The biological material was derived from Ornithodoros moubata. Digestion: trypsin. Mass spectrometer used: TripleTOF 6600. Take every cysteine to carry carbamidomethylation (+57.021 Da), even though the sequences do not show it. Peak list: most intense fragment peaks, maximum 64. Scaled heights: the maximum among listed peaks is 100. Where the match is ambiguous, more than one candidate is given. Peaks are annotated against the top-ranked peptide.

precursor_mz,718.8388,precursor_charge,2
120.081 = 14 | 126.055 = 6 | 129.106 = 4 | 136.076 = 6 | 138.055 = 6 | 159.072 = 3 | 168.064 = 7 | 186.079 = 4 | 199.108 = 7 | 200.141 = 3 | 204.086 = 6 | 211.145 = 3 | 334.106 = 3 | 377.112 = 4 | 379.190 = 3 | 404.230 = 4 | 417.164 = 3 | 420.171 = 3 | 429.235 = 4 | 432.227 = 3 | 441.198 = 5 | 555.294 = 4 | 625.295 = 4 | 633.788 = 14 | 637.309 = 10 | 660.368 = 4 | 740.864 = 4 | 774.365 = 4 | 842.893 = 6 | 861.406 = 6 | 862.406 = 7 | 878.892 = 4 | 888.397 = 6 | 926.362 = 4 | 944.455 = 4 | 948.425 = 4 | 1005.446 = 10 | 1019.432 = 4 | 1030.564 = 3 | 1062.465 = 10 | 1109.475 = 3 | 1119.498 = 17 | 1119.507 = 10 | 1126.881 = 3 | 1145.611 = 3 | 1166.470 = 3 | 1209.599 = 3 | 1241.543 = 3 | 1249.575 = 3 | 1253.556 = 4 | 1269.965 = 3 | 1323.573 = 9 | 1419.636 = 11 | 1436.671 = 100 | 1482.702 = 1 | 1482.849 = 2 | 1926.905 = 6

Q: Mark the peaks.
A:
ion	m/z
parent	1436.671
y12	1119.498
y13++	633.788
F immonium	120.081
y6	637.309
y11	1062.465
y10	1005.446
y14	1323.573
y8	861.406
a5	404.230
y7	774.365
y9	948.425
b5	432.227

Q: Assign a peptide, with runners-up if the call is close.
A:
1. LGFGGGSSHGSGFNR: 99%

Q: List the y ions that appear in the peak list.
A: y6, y7, y8, y9, y10, y11, y12, y13 and y14.

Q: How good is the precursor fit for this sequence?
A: Calculated m/z: 718.8369; error: +2.6 ppm.

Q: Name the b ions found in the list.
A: b5.